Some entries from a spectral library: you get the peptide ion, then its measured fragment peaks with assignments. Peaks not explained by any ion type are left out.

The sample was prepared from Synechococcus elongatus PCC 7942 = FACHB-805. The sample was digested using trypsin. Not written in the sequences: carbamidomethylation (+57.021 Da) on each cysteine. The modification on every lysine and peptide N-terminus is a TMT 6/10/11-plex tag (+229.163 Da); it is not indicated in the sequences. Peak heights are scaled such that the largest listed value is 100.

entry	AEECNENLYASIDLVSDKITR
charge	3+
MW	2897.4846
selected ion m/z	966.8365
m/z,norm. int.,annotation
136.0759,70.3,Y immonium
175.1192,47.6,y1
201.1238,9.0,int SI
230.1705,100.0,cleaved tag
244.0930,21.1,int NE
273.2126,12.6,a1
301.2076,24.6,b1
373.7584,53.1,y4^2
430.2506,34.2,b2
559.2930,38.8,b3
580.8644,41.7,y8^2
691.3278,8.1,a4
719.3234,34.6,b4
738.4371,9.5,y11^2
746.5091,33.2,y4
773.9548,8.2,y12^2
774.4567,9.1,y12^2 isotope
833.3658,31.5,b5
855.4871,9.5,y13^2
855.9879,12.8,y13^2 isotope
934.4138,8.7,a6
948.5667,31.2,y6
962.4099,42.8,b6
1047.6359,20.8,y7
1076.4529,75.2,b7
1160.7207,25.1,y8
1161.5415,8.6,a8
1161.7255,26.9,y8 isotope
1189.5363,43.4,b8
1275.7488,35.3,y9
1276.7529,41.3,y9 isotope
1352.6008,9.1,b9
1353.6012,14.4,b9 isotope
1388.8270,12.5,y10
1389.8380,15.0,y10 isotope
1475.8640,27.8,y11
1476.8690,41.2,y11 isotope
1546.9028,27.5,y12
1547.9071,41.4,y12 isotope
1709.9644,17.8,y13
1710.9690,29.0,y13 isotope
Match confidence: 0.99

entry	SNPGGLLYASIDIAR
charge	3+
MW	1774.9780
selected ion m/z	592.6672
m/z,norm. int.,annotation
112.0873,1.9,R-NH3 immonium
136.0758,59.4,Y immonium
158.0925,6.5,y1-NH3
159.0766,3.1,int AS
173.1285,4.2,int SI-CO
175.1191,25.7,y1
185.1285,1.8,int IA
201.1234,7.2,int SI
207.1128,8.4,int YA-CO
212.1030,2.4,int NP
229.1187,3.1,int ID
229.1297,6.3,y2-NH3
230.1704,11.0,cleaved tag
235.1078,5.4,int YA
246.1562,6.1,y2
249.1598,7.5,int LY-CO
277.1543,4.0,int LY
304.1291,2.4,int YAS-H2O
316.1504,9.5,int SID
317.2022,5.5,b1
322.1397,3.5,int YAS
342.2141,2.7,y3-NH3
359.2401,30.5,y3
387.1877,5.0,int ASID
403.2508,3.6,a2
413.2367,1.8,b2-H2O
431.2453,33.3,b2
457.2404,2.9,y4-NH3
461.2779,4.1,int LLYA
474.2673,12.5,y4
557.3232,1.7,a4
585.3197,9.8,b4
587.3516,8.2,y5
614.3456,9.3,a5
642.3408,100.0,b5
674.3831,28.7,y6
727.4308,27.2,a6
745.4203,36.0,y7
755.4249,64.6,b6
840.5146,3.4,a7
868.5095,18.6,b7
890.4749,2.9,y8-H2O
908.4836,35.8,y8
1021.5679,8.5,y9
Match confidence: 0.99

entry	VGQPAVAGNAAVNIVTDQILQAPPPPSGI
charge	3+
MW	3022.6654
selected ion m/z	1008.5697
m/z,norm. int.,annotation
169.0973,8.2,int PA
185.0924,9.2,int PS
195.1131,13.6,int PP
200.1395,8.5,int NI-CO
201.1235,8.4,int VT
214.1191,7.0,int VN
226.1189,9.5,int QP
228.1347,12.5,int NI
230.1706,68.0,cleaved tag
242.1501,9.5,int QI
243.1091,9.2,int AGN
244.0932,8.5,int DQ
314.1464,7.5,int AGNA
327.2031,11.3,int VNI
329.2389,8.9,b1
345.1411,9.7,int TDQ
357.1771,10.4,int DQI
373.2084,23.8,y4
470.2614,92.8,y5
486.3255,6.3,a3
514.3191,36.6,b3
567.3143,68.9,y6
664.3668,100.0,y7
682.4092,22.7,b5
763.4598,6.4,b6-H2O
781.4777,47.1,b6
852.5142,20.5,b7
909.5369,10.3,b8
1023.5798,15.0,b9
1094.6172,19.2,b10
1165.6554,32.0,b11
1264.7227,17.4,b12
1378.7657,12.7,b13
1491.8511,7.8,b14
1590.9097,6.3,b15
Match confidence: 0.99

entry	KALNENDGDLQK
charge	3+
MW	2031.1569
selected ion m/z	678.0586
m/z,norm. int.,annotation
230.1702,100.0,cleaved tag
329.7360,19.9,b2^2
376.2759,46.7,y1
386.2777,13.0,b3^2
443.3001,23.3,b4^2
487.3069,10.9,y2-NH3
504.3340,29.8,y2
507.8212,16.2,b5^2
564.8420,12.5,b6^2
587.4281,10.1,b1
617.4182,39.5,y3
622.3557,33.9,b7^2
650.8641,9.0,b8^2
672.0541,10.2,p-H2O^3
672.3849,27.5,p-NH3^3
672.7187,43.9,p-NH3^3 isotope
708.3798,43.4,b9^2
732.4458,7.1,y4
764.9164,7.6,b10^2
789.4666,28.0,y5
904.4937,8.1,y6
1018.5359,6.5,y7
1261.6268,13.6,y9
1415.7499,9.9,b9
Match confidence: 0.99